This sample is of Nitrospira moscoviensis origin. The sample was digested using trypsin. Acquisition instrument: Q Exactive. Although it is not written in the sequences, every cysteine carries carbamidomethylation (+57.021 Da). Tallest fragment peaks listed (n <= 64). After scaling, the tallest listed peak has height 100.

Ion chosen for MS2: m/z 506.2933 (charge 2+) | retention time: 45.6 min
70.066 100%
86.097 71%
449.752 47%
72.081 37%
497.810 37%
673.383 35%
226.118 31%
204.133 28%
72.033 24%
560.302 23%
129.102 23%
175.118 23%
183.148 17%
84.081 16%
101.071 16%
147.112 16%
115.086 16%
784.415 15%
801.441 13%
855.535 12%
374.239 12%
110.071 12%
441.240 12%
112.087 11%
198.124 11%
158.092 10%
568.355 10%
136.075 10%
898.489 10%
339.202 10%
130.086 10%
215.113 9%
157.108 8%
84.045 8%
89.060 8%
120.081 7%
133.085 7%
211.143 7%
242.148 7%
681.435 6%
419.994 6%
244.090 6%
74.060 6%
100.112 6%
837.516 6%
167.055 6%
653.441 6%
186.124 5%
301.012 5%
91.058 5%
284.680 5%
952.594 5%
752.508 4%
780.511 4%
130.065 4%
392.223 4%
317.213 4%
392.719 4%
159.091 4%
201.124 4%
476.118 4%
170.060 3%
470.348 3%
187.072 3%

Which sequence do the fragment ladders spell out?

The precursor sits at m/z 506.2933 with charge 2+, so the neutral mass is 1010.572 Da.

The y-ion series, read from the C-terminus, with a start of 19.018 (water plus a proton):
y1 147.112: +128.094 = K
y2 204.133: +57.021 = G
y3 317.213: +113.080 = L/I
y4 374.239: +57.026 = G
y ion 560.302: +186.063 = perhaps W, or A + D, or E + G (order unknown)
y ion 673.383: +113.081 = L/I
y ion 801.441: +128.058 = Q
y ion 898.489: +97.048 = P
Last y -> MH+ (whole peptide): 113.09 = L/I

The b-ion series, read from the N-terminus, with a start of 1.007 (one proton):
b2 211.143: +210.136 = perhaps L/I + P (order unknown)
b3 339.202: +128.059 = Q

So far the sequence reads LPQL[186.063 Da]GLGK, with masses in place of the unread parts. L = Leu or Ile.

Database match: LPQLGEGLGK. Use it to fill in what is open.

186.063: GE, 186.064 by calculation
The whole peptide comes to 1010.576 Da, against 1010.572 measured.

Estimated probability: 0.99
Interpreted peaks: 70.066 [P immonium]; 84.045 [E-H2O immonium]; 84.081 [K-NH3 immonium]; 86.097 [L/I immonium]; 101.071 [Q immonium]; 129.102 [y1-H2O]; 130.086 [y1-NH3]; 147.112 [y1]; 183.148 [a2]; 186.124 [y2-H2O]; 187.072 [int GE]; 198.124 [int PQ-CO]; 204.133 [y2]; 211.143 [b2]; 226.118 [int PQ]; 242.148 [int QL]; 244.090 [int GEG]; 317.213 [y3]; 339.202 [b3]; 374.239 [y4]; 392.223 [y8-H2O++]; 441.240 [y9-NH3++]; 449.752 [y9++]; 560.302 [y6]; 673.383 [y7]; 784.415 [y8-NH3]; 801.441 [y8]; 898.489 [y9]
Likely co-fragmented peptide: RGLLQLVGR [z=2] - 175.118 [y1]; 568.355 [b5]; 681.435 [b6]; 780.511 [b7]; 855.535 [y8]